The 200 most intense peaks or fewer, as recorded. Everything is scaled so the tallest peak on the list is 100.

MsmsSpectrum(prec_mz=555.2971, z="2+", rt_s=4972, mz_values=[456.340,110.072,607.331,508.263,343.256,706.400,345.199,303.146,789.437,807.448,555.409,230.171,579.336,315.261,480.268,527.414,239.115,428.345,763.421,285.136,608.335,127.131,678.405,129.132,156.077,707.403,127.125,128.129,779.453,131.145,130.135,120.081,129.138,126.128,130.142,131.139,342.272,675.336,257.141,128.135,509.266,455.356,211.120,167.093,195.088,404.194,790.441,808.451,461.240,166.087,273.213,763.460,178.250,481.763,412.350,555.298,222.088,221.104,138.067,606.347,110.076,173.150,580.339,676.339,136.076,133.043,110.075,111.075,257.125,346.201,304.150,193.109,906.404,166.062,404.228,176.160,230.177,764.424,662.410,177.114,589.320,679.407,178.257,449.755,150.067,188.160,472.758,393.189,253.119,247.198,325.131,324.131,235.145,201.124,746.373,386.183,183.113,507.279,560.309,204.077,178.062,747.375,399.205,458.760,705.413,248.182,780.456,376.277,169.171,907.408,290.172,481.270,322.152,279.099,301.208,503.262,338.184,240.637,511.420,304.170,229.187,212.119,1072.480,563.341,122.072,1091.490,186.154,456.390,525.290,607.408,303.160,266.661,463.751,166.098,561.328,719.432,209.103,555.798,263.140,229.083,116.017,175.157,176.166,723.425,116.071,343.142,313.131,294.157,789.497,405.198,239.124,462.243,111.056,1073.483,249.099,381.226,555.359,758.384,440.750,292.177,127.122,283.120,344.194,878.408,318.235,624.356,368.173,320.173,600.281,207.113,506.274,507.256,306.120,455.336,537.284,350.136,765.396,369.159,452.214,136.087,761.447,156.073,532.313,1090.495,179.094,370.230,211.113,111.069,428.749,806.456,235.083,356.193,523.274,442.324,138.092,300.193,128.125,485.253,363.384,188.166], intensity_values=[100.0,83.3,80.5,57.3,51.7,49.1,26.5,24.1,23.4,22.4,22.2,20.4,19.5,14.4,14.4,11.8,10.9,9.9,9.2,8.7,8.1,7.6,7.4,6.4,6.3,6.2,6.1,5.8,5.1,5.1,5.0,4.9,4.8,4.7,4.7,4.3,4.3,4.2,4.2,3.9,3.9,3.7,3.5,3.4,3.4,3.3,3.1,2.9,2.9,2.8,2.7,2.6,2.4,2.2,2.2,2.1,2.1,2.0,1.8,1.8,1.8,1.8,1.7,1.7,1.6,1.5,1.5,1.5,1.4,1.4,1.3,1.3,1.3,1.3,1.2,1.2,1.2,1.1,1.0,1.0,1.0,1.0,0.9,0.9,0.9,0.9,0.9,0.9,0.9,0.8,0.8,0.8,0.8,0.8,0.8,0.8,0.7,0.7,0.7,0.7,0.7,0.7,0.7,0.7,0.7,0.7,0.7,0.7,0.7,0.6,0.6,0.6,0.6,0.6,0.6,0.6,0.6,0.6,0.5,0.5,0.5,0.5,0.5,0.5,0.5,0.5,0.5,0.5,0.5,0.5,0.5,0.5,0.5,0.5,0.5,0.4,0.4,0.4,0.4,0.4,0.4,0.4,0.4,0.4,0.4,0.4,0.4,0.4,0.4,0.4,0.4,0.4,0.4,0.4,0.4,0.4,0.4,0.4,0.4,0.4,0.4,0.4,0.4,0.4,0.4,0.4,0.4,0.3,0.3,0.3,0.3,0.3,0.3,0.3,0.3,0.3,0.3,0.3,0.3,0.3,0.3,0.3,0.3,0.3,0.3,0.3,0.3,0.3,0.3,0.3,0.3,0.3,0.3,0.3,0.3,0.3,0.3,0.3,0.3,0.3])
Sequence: [TMT6plex]-DYVVTHF
Reliability: very strong
PTMs: a TMT 6/10/11-plex tag on the N-terminus
Molecular formula: C50[13C]4H77N10[15N]O14
Explained intensity: 63%
Backbone bonds with an ion: 6 of 6
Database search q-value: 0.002
Protein: Hemerythrin-like metal-binding protein (Dhaf_2262, B8FST2)
Location: 54-60
Species: Desulfitobacterium hafniense
Measured neutral mass: 1108.580 Da
Fragment matches: 110.07 imm(H), 120.08 imm(F), 126.13 tag reporter, 127.12 tag reporter, 127.13 tag reporter, 127.13 tag reporter, 128.13 tag reporter, 128.13 tag reporter, 128.14 tag reporter, 129.13 tag reporter, 129.14 tag reporter, 130.14 tag reporter, 130.14 tag reporter, 131.14 tag reporter, 131.15 tag reporter, 136.08 imm(Y), 166.09 y1, 183.11 int VT-H2O, 201.12 int VT, 211.12 int TH-CO, 221.10 int TH-H2O, 230.17 whole tag, 235.15 int YV-CO, 239.12 int TH, 263.14 int YV, 285.14 y2-H2O, 300.19 int VVT, 303.15 y2, 304.15 y2 isotope, 320.17 int VTH-H2O, 338.18 int VTH, 345.20 b1, 346.20 b1 isotope, 386.18 y3-H2O, 404.19 y3, 405.20 y3 isotope, 463.75 b6-H2O 2+, 472.76 b6 2+, 480.27 a2, 481.27 a2 isotope, 485.25 y4-H2O, 503.26 y4, 508.26 b2, 509.27 b2 isotope, 555.30 precursor 2+, 555.80 precursor 2+ isotope, 579.34 a3, 580.34 a3 isotope, 589.32 b3-H2O, 607.33 b3, 608.34 b3 isotope, 678.41 a4, 679.41 a4 isotope, 706.40 b4, 707.40 b4 isotope, 765.40 y6, 779.45 a5, 780.46 a5 isotope, 789.44 b5-H2O, 790.44 b5-H2O isotope, 807.45 b5, 808.45 b5 isotope

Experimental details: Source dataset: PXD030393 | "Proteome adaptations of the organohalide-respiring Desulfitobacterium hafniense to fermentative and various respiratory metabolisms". The biological source of the sample is Desulfitobacterium hafniense DCB-2. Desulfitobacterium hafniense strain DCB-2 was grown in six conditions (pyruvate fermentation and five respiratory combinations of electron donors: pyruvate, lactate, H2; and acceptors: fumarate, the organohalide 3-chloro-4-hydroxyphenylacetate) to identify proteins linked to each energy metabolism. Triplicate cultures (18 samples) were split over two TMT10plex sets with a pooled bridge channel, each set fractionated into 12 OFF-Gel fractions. Sample details: strain: DCB-2; material: cells; extract: OFF-Gel peptide fraction; fraction: 04. The digesting enzyme was trypsin. The peptide ions were fragmented by HCD; the mass spectrometer was Orbitrap Fusion Lumos.